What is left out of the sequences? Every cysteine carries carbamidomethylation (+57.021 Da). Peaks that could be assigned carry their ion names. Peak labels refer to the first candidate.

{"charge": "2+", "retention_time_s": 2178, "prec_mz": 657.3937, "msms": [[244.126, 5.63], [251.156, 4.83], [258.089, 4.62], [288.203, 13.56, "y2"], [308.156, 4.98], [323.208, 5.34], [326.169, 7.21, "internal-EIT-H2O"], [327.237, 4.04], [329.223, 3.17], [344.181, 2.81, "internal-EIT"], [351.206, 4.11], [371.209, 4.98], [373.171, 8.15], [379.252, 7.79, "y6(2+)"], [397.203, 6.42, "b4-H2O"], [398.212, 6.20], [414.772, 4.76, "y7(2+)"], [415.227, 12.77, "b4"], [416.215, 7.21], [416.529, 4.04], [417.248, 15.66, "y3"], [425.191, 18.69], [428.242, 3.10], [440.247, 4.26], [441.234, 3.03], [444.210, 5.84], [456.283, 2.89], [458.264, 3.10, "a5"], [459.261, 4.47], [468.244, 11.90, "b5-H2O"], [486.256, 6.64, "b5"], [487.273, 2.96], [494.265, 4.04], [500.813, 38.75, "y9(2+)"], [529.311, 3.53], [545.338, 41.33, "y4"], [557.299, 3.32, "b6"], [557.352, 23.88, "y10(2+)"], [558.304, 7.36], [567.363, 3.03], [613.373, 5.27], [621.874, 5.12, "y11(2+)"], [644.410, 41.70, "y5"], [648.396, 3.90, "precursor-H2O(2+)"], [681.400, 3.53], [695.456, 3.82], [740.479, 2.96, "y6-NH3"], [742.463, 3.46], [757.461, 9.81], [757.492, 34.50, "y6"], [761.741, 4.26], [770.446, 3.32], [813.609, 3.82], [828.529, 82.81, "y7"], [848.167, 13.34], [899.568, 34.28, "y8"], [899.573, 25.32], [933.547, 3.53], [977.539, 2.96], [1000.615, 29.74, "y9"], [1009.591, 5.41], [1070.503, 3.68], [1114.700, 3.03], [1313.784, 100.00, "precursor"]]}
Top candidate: AEITAALVKELR
Match probability: 0.99
Modifications: none; Molecular formula: C58H104N16O18; Calculated monoisotopic mass: 1312.7715 Da; Error: +1.1 ppm; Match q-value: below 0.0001; Protein: Elongation factor Ts (tsf, B8GWS2); Protein positions: 2-13

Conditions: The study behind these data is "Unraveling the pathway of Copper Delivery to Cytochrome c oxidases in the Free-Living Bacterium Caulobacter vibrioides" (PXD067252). Source organism: Caulobacter vibrioides NA1000. Sample details: strain: NA1000; material: whole cells. The enzyme used for digestion was trypsin. Acquisition instrument: timsTOF Pro.